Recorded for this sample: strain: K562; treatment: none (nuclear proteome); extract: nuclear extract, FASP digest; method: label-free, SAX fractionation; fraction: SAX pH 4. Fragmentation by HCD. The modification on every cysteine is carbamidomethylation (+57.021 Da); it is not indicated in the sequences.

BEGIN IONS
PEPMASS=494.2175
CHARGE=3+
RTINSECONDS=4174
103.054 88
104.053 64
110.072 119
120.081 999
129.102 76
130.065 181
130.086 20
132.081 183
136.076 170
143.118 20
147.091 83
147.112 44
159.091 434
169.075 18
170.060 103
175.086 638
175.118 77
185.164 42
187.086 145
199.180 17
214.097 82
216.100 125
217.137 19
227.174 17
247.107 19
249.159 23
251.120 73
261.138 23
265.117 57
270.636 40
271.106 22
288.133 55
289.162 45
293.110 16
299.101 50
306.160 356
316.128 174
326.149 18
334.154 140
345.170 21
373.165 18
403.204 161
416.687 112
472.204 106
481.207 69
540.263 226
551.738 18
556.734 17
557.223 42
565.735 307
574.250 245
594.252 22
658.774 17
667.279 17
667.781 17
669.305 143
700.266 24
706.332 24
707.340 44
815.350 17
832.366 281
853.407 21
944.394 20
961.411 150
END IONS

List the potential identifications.
FWWEYEHNNR
Confidence in the match: 99%
Runners-up: none found

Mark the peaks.
110.072 [Imm-H], 120.081 [Imm-F], 136.076 [Imm-Y], 159.091 [Imm-W], 175.118 [y1], 265.117 [internal EY-CO], 270.636 [y4^2], 288.133 [internal WE-CO], 289.162 [y2], 293.110 [internal EY], 306.160 [a2], 316.128 [internal WE], 326.149 [y5-H2O^2], 334.154 [b2], 345.170 [internal WW-CO], 373.165 [internal WW], 403.204 [y3], 416.687 [y6^2], 472.204 [y7-H2O^2], 481.207 [y7^2], 540.263 [y4], 565.735 [y8-NH3^2], 574.250 [y8^2], 658.774 [y9-NH3^2], 667.279 [y9^2], 667.781 [y9^2 13C], 669.305 [y5], 815.350 [y6-NH3], 832.366 [y6], 944.394 [y7-NH3], 961.411 [y7]

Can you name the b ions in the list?
b2.

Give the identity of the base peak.
Assignment for m/z 120.081: Imm-F, i.e. the immonium ion of phenylalanine.